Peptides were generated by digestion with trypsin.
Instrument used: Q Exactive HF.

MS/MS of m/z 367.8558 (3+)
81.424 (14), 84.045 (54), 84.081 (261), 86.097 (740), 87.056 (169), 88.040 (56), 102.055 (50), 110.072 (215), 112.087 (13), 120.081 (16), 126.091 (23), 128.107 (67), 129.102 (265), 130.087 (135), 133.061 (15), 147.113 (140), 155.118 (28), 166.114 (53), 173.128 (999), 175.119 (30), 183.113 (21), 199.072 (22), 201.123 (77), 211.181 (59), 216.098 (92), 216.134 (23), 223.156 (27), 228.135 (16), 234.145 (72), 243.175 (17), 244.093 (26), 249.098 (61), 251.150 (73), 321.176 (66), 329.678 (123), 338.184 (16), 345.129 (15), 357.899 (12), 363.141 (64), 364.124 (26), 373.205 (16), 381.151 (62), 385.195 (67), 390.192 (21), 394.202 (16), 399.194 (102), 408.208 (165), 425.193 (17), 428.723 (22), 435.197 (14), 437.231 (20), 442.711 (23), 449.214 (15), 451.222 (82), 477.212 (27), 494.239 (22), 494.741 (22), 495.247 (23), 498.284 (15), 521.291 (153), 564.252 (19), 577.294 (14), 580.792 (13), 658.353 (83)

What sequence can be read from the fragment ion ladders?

With m/z 367.8558 and charge 3+, the precursor has a neutral mass of 1100.546 Da.

y-ion ladder, read starting at the C-terminus, from H2O plus a proton (19.018):
y1 147.113: +128.095 = K
y2 234.145: +87.032 = S
y3 321.176: +87.031 = S
y4 408.208: +87.032 = S
y5 521.291: +113.083 = L/I
y6 658.353: +137.062 = H
Last y -> MH+ (whole peptide): 443.20 = a gap, not read here

That gives (443.20 Da)HLSSSK; these steps do not settle the rest. Each L may be isoleucine.

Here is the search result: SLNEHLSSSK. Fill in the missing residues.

- SLNE: calculated 443.202, observed 443.20
Peptide mass: 1100.546 Da (calculated).

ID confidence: 99%
Marked peaks:
173.128  a_2
86.097  imm L/I
129.102  y_1-18
84.081  imm K-17
110.072  imm H
87.056  imm N
408.208  y_4
521.291  y_5
147.113  y_1
130.087  y_1-17
329.678  y_6^2
216.098  int NE-28
658.353  y_6
451.222  y_8^2
201.123  b_2
251.150  int HL
234.145  y_2
385.195  y_7-18^2
321.176  y_3
363.141  int NEH-18
381.151  int NEH
84.045  imm E-18
102.055  imm E
223.156  int HL-28
244.093  int NE
216.134  y_2-18
442.711  y_8-17^2
494.239  int LNEH
390.192  y_4-18
183.113  b_2-18
338.184  int HLS
394.202  y_7^2
228.135  int LN